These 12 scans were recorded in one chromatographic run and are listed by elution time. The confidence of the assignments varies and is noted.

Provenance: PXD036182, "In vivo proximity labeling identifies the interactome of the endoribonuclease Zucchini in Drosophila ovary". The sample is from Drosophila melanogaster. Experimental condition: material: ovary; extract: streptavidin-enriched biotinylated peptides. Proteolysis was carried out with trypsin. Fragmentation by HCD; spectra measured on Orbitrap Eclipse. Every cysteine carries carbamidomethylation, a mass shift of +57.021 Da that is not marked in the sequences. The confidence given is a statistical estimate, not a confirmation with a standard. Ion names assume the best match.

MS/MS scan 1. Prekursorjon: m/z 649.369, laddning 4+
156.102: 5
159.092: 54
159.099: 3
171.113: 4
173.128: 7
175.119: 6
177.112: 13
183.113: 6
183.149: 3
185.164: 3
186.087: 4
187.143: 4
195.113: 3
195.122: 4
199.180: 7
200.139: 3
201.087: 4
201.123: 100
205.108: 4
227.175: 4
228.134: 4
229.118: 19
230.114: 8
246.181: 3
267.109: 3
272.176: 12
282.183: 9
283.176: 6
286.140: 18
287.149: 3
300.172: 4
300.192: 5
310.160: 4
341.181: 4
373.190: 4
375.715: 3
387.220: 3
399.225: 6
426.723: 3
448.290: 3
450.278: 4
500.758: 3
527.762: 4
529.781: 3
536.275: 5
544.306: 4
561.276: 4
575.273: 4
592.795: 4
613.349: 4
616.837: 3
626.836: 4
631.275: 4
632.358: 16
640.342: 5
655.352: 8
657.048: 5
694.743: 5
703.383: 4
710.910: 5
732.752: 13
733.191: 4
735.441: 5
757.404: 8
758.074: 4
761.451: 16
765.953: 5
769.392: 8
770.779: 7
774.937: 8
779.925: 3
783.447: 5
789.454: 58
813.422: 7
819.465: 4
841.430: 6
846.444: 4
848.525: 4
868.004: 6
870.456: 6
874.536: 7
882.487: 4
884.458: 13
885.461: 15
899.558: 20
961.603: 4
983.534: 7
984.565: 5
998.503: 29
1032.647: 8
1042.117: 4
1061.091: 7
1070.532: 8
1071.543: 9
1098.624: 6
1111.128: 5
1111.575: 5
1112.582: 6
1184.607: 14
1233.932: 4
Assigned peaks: y2 (246.181) | y7 (761.451) | y8 (874.536) | y17++ (984.565) | y19++ (1098.624) | y19+++ (732.752) | y21+++ (789.454) | b2 (229.118) | b3 (286.140) | b4 (399.225) | a2 (201.123)
Best candidate: DIGIDLIVRKEGYTFLKGTTQVK, probability 85%
Neutral mass: 2593.447 Da
Residues the ladder does not order: D1-I2, D5-L6, I7-F15, K17-Q21, V22-K23

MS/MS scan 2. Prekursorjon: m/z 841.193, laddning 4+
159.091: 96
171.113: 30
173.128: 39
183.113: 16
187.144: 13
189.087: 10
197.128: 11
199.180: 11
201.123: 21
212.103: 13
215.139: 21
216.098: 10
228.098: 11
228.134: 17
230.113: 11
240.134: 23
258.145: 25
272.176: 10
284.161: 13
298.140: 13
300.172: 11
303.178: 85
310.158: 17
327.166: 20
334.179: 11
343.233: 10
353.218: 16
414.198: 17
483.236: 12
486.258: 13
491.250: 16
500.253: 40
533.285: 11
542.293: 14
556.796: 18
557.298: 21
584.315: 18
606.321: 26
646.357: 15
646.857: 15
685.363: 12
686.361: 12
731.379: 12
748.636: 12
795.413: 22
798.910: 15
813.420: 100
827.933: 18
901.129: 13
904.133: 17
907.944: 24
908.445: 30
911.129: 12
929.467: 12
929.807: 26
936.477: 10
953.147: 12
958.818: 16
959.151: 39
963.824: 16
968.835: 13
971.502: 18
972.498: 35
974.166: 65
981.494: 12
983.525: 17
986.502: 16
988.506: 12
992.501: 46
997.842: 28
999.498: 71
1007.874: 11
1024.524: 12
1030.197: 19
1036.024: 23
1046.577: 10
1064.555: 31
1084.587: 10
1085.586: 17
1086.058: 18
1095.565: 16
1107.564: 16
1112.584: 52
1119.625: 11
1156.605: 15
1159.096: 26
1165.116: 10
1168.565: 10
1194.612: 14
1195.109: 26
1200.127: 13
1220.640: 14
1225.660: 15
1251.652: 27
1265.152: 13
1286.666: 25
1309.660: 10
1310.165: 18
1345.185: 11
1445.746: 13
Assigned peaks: y2 (303.178) | y14++ (827.933) | y15++ (907.944) | y19++ (1159.096) | y20++ (1194.612) | y22++ (1286.666) | y25+++ (974.166) | y26+++ (997.842) | y28+++ (1064.555) | b2 (171.113) | b3 (258.145) | b13++ (646.357) | b18++ (971.502) | b19++ (1036.024) | b3-H2O (240.134) | b4-H2O (353.218) | internal-PNHAI (533.285) | b13++ iso1 (646.857) | y15++ iso1 (908.445) | y20++ iso1 (1195.109)
Best candidate: AVSIAPNHAIAFVQKCYAEYRLSLLAGDQR, probability 90%
Neutral mass: 3360.743 Da
Residues the ladder does not order: A1-V2, P6-H8, A9-I10, F12-V13, Q14-K15, Y17-A18, Y20-D28, Q29-R30

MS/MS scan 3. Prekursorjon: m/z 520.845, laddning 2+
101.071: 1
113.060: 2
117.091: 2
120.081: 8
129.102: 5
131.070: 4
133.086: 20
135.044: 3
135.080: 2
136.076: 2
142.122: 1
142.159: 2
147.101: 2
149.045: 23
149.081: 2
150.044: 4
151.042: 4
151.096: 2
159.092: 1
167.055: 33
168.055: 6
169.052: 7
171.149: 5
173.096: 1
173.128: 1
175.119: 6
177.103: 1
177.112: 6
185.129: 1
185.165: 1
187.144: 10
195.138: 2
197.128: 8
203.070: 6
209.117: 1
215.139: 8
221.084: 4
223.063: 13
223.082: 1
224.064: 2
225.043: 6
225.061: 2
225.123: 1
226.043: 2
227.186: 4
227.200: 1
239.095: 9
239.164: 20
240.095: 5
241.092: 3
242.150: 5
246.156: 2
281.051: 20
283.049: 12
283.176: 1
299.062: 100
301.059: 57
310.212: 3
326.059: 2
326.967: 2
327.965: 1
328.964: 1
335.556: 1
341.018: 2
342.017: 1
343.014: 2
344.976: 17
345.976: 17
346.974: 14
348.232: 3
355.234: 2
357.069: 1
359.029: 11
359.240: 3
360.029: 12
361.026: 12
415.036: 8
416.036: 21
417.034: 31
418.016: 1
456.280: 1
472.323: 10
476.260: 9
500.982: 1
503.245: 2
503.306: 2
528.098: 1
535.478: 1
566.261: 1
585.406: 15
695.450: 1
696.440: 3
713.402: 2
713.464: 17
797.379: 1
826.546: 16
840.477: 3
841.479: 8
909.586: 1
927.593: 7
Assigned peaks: y1 (175.119) | y2 (246.156) | y6 (713.464) | y7 (826.546) | y8 (927.593) | b2 (215.139) | y6-NH3 (696.440) | y8-H2O (909.586) | b2-H2O (197.128) | b3-H2O (310.212) | a2 (187.144)
Best candidate: LTIVVVK(+42.01)AR, probability 80%
Neutral mass: 1039.675 Da

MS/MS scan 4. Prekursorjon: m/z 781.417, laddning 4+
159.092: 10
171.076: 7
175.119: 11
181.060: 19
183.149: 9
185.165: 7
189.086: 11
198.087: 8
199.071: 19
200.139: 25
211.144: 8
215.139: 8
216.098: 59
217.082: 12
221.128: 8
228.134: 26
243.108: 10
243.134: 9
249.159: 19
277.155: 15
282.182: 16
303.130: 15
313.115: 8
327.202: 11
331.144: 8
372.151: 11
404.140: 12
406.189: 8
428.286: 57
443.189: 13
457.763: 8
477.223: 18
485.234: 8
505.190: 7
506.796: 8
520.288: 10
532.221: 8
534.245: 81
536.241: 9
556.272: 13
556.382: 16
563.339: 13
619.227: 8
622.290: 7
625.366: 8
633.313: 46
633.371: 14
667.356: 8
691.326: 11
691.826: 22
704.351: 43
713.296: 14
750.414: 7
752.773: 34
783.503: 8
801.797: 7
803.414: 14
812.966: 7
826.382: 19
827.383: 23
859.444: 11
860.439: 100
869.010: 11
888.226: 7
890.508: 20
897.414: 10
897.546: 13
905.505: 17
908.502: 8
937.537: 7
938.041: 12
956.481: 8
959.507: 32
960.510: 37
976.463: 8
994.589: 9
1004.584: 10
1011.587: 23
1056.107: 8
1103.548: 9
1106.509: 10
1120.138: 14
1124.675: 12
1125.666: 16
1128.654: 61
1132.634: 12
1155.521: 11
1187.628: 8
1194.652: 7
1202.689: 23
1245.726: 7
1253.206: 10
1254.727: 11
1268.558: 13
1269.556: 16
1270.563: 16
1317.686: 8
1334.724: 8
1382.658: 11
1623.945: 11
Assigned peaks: y4 (428.286) | y5 (556.382) | y7 (783.503) | y8 (897.546) | y9 (1011.587) | y10 (1124.675) | y15 (1623.945) | y16++ (869.010) | y17++ (937.537) | y17+++ (625.366) | y21++ (1128.654) | y21+++ (752.773) | y22+++ (801.797) | b2 (216.098) | b3 (303.130) | b6 (619.227) | y21-NH3++ (1120.138) | b2-H2O (198.087) | b2-NH3 (199.071) | b4-H2O (372.151) | internal-PAI (282.182) | internal-SSND (404.140) | internal-PTAIH (520.288) | internal-PTAIHI (633.371) | y17++ iso1 (938.041)
Best candidate: SQSSNDTFPTAIHISVALELNNNLKPAIK, probability 99%
Neutral mass: 3121.639 Da
Residues the ladder does not order: S1-Q2, S4-D6, P9-I12, S15-E19, N23-L24, P26-K29
Looks chimeric with: YIECFIAEQNLVGVAVGAACR, 3+, precursor 780.72. Ions: y1 (175.119) | b2 (277.155) | y3 (406.189) | y4 (477.223) | y5 (534.245) | y6 (633.313) | y7 (704.351) | b5 (713.296) | y8 (803.414) | b6 (826.382) | y9 (860.439) | b7 (897.414) | y10 (959.507) | b10 (1268.558)

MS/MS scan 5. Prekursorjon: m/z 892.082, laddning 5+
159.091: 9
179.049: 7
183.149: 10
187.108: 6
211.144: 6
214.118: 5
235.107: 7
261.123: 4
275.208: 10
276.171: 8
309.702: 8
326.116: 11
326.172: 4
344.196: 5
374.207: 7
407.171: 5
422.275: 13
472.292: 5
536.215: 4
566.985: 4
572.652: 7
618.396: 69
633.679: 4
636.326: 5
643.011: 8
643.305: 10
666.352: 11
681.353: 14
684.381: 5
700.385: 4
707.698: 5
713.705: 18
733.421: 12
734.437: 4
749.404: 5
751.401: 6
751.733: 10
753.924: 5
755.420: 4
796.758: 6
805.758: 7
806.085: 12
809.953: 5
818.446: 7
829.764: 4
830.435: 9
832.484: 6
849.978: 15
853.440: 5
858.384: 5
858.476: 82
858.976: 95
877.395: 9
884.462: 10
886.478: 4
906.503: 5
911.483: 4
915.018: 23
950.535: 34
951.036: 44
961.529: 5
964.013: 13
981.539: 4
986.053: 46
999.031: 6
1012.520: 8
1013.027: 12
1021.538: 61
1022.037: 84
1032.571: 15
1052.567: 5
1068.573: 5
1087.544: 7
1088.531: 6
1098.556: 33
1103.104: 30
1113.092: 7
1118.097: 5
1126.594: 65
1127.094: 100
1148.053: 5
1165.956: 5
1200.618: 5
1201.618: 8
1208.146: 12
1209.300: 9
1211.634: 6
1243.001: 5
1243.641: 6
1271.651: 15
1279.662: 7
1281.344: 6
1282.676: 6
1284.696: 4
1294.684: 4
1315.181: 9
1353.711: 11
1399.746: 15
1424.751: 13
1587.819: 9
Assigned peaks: y2 (275.208) | y3 (422.275) | y5 (618.396) | y5++ (309.702) | y6 (733.421) | y7 (832.484) | y8 (961.529) | y9 (1032.571) | y14++ (809.953) | y15++ (858.476) | y15+++ (572.652) | y16++ (915.018) | y17++ (950.535) | y18++ (986.053) | y20++ (1103.104) | b3 (407.171) | b4 (536.215) | b7 (877.395) | b10 (1200.618) | b11 (1271.651) | b11++ (636.326) | b12 (1399.746) | b12++ (700.385) | b14++ (830.435) | b17++ (964.013) | b17+++ (643.011) | b18++ (1021.538) | b18+++ (681.353) | b19+++ (713.705) | b20++ (1126.594) | b20+++ (751.401) | b21+++ (805.758) | b22++ (1243.641) | b32+++ (1165.956) | y16-NH3++ (906.503) | b18-H2O++ (1012.520) | internal-PL-CO (183.149) | internal-PL (211.144) | internal-AAA (214.118) | internal-YA (235.107) | internal-PY (261.123) | internal-FK (276.171) | internal-PLD (326.172) | internal-PVF (344.196) | internal-PLY (374.207) | internal-PVFK (472.292) | internal-PYGPLD (643.305) | internal-PPRSFV (684.381) | imm(W) (159.091) | b20+++ iso1 (751.733) | y15++ iso1 (858.976) | y17++ iso1 (951.036) | b18-H2O++ iso1 (1013.027) | b18++ iso1 (1022.037) | b20++ iso1 (1127.094)
Best candidate: YGWEQGRPLLAKPYGPLDPLYAAALPPRSFVAEVDPVFKK, probability 99%
Neutral mass: 4455.374 Da
Residues the ladder does not order: Y1-W3, Q5-R7, P8-L10, P13-Y14, G15-L17, P27-V31, P36-V37

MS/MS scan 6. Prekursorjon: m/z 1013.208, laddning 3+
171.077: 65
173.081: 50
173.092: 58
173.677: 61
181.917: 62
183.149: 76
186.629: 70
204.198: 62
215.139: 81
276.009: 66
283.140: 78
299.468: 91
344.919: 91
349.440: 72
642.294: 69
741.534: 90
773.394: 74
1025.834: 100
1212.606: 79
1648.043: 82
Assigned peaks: no assignments
Best candidate: no confident match
Neutral mass: 3036.602 Da

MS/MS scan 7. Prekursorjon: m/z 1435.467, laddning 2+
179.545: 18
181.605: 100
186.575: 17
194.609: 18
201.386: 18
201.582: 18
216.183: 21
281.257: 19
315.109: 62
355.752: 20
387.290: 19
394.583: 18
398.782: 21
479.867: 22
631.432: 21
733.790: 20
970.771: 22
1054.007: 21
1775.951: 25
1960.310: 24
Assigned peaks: no assignments
Best candidate: not identified
Neutral mass: 2868.919 Da

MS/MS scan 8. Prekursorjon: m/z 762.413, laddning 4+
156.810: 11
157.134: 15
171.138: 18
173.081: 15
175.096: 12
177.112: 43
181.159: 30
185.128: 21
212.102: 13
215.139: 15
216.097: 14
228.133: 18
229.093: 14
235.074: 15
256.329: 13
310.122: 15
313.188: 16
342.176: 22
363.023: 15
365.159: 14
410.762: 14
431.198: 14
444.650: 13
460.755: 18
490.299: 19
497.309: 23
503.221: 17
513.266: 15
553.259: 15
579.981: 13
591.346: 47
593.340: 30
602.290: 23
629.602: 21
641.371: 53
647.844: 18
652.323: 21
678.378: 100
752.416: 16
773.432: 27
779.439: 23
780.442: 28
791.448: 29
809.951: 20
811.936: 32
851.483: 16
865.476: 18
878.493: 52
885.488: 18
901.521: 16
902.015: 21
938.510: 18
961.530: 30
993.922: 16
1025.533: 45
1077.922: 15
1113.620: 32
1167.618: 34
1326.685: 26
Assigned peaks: y4 (490.299) | y5 (591.346) | y6 (678.378) | y8 (878.493) | y9 (1025.533) | y9++ (513.266) | y12 (1326.685) | b5 (593.340) | b7 (791.448) | b8 (938.510) | b10 (1167.618) | y9-CH4SO (961.530) | b7-H2O (773.432) | b8-H2O++ (460.755) | internal-INN (342.176)
Best candidate: LHIQTPTFTQINNLVSTIM(+15.99)SLSTTTLR, probability 90%
Neutral mass: 3045.623 Da
Residues the ladder does not order: L1-T5, P6-T7, T9-Q10, I11-V15, S16-I18, S20-L21, T24-R27

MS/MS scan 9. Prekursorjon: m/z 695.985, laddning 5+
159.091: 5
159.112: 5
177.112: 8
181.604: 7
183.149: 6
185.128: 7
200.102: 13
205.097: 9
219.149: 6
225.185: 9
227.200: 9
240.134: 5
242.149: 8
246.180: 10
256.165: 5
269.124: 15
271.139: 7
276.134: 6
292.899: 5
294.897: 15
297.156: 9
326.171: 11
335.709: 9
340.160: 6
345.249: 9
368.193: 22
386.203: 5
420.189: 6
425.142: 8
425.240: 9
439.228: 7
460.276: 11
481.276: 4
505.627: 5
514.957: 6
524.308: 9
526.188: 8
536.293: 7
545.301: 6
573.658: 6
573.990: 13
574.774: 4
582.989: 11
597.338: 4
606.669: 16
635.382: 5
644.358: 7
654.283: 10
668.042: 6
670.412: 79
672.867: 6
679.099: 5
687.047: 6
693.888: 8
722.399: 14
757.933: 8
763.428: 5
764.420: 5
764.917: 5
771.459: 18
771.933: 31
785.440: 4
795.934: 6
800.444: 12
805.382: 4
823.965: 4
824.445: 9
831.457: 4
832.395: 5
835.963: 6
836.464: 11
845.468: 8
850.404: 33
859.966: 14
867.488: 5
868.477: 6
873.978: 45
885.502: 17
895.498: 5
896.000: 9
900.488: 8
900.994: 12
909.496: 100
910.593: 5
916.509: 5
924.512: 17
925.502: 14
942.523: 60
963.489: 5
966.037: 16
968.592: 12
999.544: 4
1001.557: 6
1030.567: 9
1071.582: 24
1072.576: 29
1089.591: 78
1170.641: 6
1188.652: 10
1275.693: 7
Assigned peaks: y2 (246.180) | y3 (345.249) | y4 (460.276) | y6 (670.412) | y6++ (335.709) | y7 (771.459) | y8 (885.502) | y9 (942.523) | y10 (1089.591) | y10++ (545.301) | y12 (1275.693) | b4 (425.142) | b5 (526.188) | b6 (654.283) | b8 (850.404) | b12++ (644.358) | b13++ (693.888) | b14++ (722.399) | b15++ (771.933) | b15+++ (514.957) | b16++ (845.468) | b17++ (873.978) | b17+++ (582.989) | b18++ (909.496) | b18+++ (606.669) | b19++ (966.037) | b20++ (1001.557) | b20+++ (668.042) | b21+++ (687.047) | y8-H2O (867.488) | y8-NH3 (868.477) | y9-H2O (924.512) | y9-NH3 (925.502) | y10-H2O (1071.582) | y10-H2O++ (536.293) | b8-H2O (832.395) | b16-H2O++ (836.464) | b18-H2O++ (900.488) | internal-AI (185.128) | internal-AGA (200.102) | internal-FG (205.097) | internal-GAI (242.149) | internal-VVG (256.165) | internal-AGAA (271.139) | internal-FGA (276.134) | internal-PLD (326.171) | internal-FGNT (420.189) | internal-PLDV (425.240) | internal-PLDVV (524.308) | b18-H2O++ iso1 (900.994)
Best candidate: GDDHTKPVPKLVVGVFGAIAGAASVFGNTPLDVVK, probability 99%
Neutral mass: 3474.889 Da
Residues the ladder does not order: G1-H4, P7-V8, P9-V12, S24-V25, P30-L31, V34-K35

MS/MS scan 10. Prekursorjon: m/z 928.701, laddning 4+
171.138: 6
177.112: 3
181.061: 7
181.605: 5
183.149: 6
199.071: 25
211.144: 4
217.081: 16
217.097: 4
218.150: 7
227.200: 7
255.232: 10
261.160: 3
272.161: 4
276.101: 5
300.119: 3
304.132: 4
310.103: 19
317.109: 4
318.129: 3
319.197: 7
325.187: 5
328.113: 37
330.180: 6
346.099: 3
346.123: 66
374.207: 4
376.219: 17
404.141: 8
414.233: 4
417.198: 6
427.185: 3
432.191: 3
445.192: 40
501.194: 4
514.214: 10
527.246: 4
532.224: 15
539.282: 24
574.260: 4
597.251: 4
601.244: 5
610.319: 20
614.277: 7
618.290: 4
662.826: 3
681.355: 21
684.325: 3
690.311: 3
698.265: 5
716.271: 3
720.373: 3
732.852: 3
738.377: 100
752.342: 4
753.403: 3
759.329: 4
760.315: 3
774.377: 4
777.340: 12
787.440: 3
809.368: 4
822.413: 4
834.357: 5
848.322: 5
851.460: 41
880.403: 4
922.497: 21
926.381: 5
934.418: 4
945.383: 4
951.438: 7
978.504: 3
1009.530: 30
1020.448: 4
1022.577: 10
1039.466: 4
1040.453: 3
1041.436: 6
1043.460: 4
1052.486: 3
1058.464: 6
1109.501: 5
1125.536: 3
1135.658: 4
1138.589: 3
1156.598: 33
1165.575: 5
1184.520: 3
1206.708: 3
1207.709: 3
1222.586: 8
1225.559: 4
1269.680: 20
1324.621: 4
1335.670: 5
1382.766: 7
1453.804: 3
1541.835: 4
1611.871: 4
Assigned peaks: y2 (218.150) | y3 (319.197) | y4 (376.219) | y5 (539.282) | y6 (610.319) | y7 (681.355) | y8 (738.377) | y9 (851.460) | y10 (922.497) | y11 (1009.530) | y12 (1156.598) | y13 (1269.680) | y14 (1382.766) | y15 (1453.804) | y17 (1611.871) | b2 (217.081) | b3 (346.123) | b4 (445.192) | b5 (532.224) | b8 (848.322) | b9 (945.383) | b10 (1058.464) | y8-H2O (720.373) | y12-H2O (1138.589) | b2-H2O (199.071) | b3-H2O (328.113) | b4-H2O (427.185) | b5-H2O (514.214) | b6-H2O (601.244) | b7-H2O (716.271) | b10-H2O (1040.453) | b10-NH3 (1041.436) | a3 (318.129) | a4 (417.198) | internal-PI-CO (183.149) | internal-PI (211.144) | internal-IF (261.160) | internal-SAI (272.161) | internal-M(+15.99)GA (276.101) | internal-GVM(+15.99) (304.132) | internal-SDN (317.109) | internal-NPI (325.187) | internal-PIY (374.207) | internal-SSDN (404.141)
Best candidate: (+42.01)-SSEVSSDNPIYGPFFGVM(+15.99)GAASAIIFSALGAAYGTAK, probability 99%
Neutral mass: 3710.775 Da
Residues the ladder does not order: S1-S2, S6-N8, Y11-A20, A21-S22, A36-K37

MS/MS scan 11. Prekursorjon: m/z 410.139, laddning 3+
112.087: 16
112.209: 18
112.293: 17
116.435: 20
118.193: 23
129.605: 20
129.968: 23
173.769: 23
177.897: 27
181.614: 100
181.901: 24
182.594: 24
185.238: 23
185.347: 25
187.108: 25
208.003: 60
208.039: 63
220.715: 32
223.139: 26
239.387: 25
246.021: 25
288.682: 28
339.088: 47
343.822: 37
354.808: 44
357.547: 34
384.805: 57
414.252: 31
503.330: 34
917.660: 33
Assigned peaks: no assignments
Best candidate: unidentified
Neutral mass: 1227.395 Da

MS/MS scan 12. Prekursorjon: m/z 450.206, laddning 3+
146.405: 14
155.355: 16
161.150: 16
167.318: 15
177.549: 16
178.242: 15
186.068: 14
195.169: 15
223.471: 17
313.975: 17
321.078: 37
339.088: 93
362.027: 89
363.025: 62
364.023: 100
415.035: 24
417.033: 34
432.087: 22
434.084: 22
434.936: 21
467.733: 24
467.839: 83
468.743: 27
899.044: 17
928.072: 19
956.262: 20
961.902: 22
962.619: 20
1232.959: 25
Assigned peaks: no assignments
Best candidate: unassigned
Neutral mass: 1347.596 Da